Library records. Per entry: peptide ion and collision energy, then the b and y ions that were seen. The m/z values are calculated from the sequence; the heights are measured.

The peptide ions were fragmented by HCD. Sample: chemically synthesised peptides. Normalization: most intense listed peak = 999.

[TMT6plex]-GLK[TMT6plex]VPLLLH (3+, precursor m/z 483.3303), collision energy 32
156.077 599 y1
269.161 90 y2
379.270 40 b3++
382.245 10 y3
400.276 10 b2
428.805 270 b4++
533.873 829 b6++
590.415 999 b7++
592.382 10 y5
646.957 350 b8++
757.534 10 b3
856.602 30 b4
1066.739 10 b6
1179.823 20 b7

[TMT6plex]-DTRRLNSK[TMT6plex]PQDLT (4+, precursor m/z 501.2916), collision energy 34
120.066 83 y1
233.150 10 y2
345.197 999 b1
477.293 73 b8+++
519.641 52 y11+++
552.330 42 b10+++
553.323 759 y12+++
573.288 10 y5
590.672 250 b11+++
628.367 42 b12+++

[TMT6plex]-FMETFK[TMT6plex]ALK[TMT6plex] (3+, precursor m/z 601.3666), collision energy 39
376.276 999 y1
377.239 749 b1
459.331 260 y4++
489.360 460 y2
508.279 290 b2
532.865 280 y5++
560.397 689 y3
583.389 709 y6++
621.852 490 b6++
637.322 430 b3
647.910 350 y7++
657.370 340 b7++
713.431 729 y8++
713.912 689 b8++
738.369 170 b4
885.438 100 b5
917.655 50 y4
1064.723 50 y5
1165.771 20 y6

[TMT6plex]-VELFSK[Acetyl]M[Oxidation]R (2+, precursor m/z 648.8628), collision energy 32
175.119 789 y1
322.154 30 y2
329.239 999 b1
458.281 819 b2
492.260 30 y3
571.365 519 b3
579.292 80 y4
718.434 380 b4
726.360 80 y5
805.466 270 b5
839.444 80 y6
968.487 130 y7
975.571 190 b6
1122.607 60 b7

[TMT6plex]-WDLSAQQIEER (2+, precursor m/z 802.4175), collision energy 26
175.119 10 y1
304.162 14 y2
416.250 6 b1
433.204 2 y3
531.276 20 b2
546.288 1 y4
644.361 5 b3
674.347 1 y5
731.393 5 b4
802.405 999 y6
873.442 3 y7
930.488 5 b6
960.474 6 y8
1058.547 6 b7
1073.559 24 y9
1171.631 6 b8
1188.585 10 y10
1300.673 10 b9
1429.716 6 b10

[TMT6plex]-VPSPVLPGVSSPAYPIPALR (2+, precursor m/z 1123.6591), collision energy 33
175.119 50 y1
329.239 999 b1
426.291 30 b2
456.293 70 y4
513.323 130 b3
666.430 70 y6
709.445 140 b5
712.898 50 y14++
769.440 30 y15++
822.529 190 b6
829.493 20 y7
867.501 20 y17++
959.543 50 y19++
997.583 60 y9
1075.671 20 b9
1084.615 30 y10
1171.647 60 y11
1249.735 20 b11
1327.737 20 y13
1424.790 360 y14
1537.874 50 y15
1580.889 10 b14
1733.995 30 y17
1918.080 150 y19

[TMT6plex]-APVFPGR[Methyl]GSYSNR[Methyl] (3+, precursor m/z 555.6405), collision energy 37
189.135 639 y1
301.207 989 b1
303.178 40 y2
390.210 80 y3
398.260 90 b2
484.798 60 b7++
497.328 889 b3
511.262 110 y9++
553.273 90 y4
584.797 100 y10++
634.331 60 y11++
638.356 60 b10++
640.305 110 y5
644.397 679 b4
681.872 150 b11++
682.857 999 y12++
697.326 519 y6
738.893 320 b12++
798.471 80 b6

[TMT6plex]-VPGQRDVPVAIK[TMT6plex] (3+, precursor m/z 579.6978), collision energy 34
329.239 720 b1
330.236 70 y4++
376.276 232 y1
378.763 116 y5++
384.240 93 b5++
441.753 581 b6++
489.360 116 y2
491.288 139 b7++
539.814 23 b8++
560.397 256 y3
589.348 70 b9++
611.371 46 b4
624.867 93 b10++
659.465 70 y4
681.409 70 b11++
704.927 999 y11++
756.518 256 y5
855.586 70 y6

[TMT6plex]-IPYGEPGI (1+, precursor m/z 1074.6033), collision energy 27
286.176 270 y3
343.254 789 b1
415.219 20 y4
440.307 40 b2
472.240 10 y5
603.370 130 b3
635.304 10 y6
660.392 90 b4
732.356 999 y7
789.434 949 b5
886.487 30 b6
943.509 30 b7

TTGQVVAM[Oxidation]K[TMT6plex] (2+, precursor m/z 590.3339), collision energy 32
203.103 380 b2
347.212 110 y4++
376.276 440 y1
388.183 460 b4
487.251 310 b5
523.311 320 y2
594.348 999 y3
693.417 729 y4
792.485 170 y5